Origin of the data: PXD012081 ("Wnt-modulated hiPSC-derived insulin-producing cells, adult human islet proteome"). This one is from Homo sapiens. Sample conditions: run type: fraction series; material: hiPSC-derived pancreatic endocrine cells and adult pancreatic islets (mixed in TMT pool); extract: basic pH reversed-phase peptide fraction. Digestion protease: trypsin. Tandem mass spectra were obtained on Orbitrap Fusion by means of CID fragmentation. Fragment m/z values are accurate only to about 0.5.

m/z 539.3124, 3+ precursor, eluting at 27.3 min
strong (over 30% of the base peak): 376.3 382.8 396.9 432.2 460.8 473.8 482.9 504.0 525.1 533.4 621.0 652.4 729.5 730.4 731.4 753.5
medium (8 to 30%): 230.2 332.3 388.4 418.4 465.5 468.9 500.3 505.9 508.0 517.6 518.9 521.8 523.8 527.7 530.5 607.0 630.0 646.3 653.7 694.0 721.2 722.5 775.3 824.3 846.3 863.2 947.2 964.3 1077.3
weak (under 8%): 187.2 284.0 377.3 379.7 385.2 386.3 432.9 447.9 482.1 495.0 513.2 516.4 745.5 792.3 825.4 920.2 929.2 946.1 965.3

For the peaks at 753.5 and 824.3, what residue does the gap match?
The separation is 70.8, consistent with alanine (A) at residue mass 71.0.

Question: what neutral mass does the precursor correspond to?
1614.915 Da, found by subtracting 1.00728 from the m/z and multiplying the difference by 3.

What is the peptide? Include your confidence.
#1 (tmt)-RYNEATLYK(tmt) | confident, 99%

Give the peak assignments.
mz,ion
332.3,b3++
376.3,y1+
386.3,b1+
396.9,b4++
432.2,b5++
473.8,b6-H2O++
482.9,b6++
530.5,b7-H2O++
533.4,precursor-H2O+++
607.0,y8-H2O++
621.0,b8++
646.3,b3-NH3+
652.4,y3+
753.5,y4+
792.3,b4+
824.3,y5+
825.4,y5+ 13C

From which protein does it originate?
tRNA endonuclease ANKZF1 (ANKZF1, Q9H8Y5), residues 265 to 273.

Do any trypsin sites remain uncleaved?
1, namely after R1.